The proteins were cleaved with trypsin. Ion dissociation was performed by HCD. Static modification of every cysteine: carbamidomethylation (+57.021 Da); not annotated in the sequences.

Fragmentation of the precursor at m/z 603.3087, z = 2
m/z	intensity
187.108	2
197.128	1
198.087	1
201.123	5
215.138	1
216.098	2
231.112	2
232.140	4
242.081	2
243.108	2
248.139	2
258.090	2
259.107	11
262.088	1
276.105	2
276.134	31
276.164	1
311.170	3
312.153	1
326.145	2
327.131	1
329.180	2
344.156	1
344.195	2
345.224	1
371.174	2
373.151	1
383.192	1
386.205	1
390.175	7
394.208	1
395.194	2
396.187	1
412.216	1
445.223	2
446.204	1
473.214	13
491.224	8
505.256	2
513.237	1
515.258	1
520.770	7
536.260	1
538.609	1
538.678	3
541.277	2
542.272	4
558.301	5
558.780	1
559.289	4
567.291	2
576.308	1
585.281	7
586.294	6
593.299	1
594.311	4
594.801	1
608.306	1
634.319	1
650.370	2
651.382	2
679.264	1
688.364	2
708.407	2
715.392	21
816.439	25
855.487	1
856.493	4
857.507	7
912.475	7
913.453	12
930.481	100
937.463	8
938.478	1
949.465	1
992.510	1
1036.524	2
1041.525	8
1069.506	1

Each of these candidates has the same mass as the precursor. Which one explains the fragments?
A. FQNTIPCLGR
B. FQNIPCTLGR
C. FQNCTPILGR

A

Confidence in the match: 0.99
Fragment ions: 197.128 -> internal TI-H2O, 198.087 -> internal NT-H2O, 215.138 -> internal TI, 216.098 -> internal NT, 232.140 -> y2, 243.108 -> internal QN, 248.139 -> a2, 258.090 -> internal PC, 259.107 -> b2-NH3, 276.134 -> b2, 311.170 -> internal NTI-H2O, 326.145 -> internal QNT-H2O, 329.180 -> internal NTI, 344.156 -> internal QNT, 345.224 -> y3, 371.174 -> internal IPC, 373.151 -> b3-NH3, 390.175 -> b3, 473.214 -> b4-H2O, 491.224 -> b4, 505.256 -> y4, 520.770 -> y9-H2O²⁺, 585.281 -> y5-NH3, 586.294 -> b5-H2O, 594.801 -> prec-NH3²⁺, 715.392 -> y6, 816.439 -> y7, 912.475 -> y8-H2O, 913.453 -> y8-NH3, 930.481 -> y8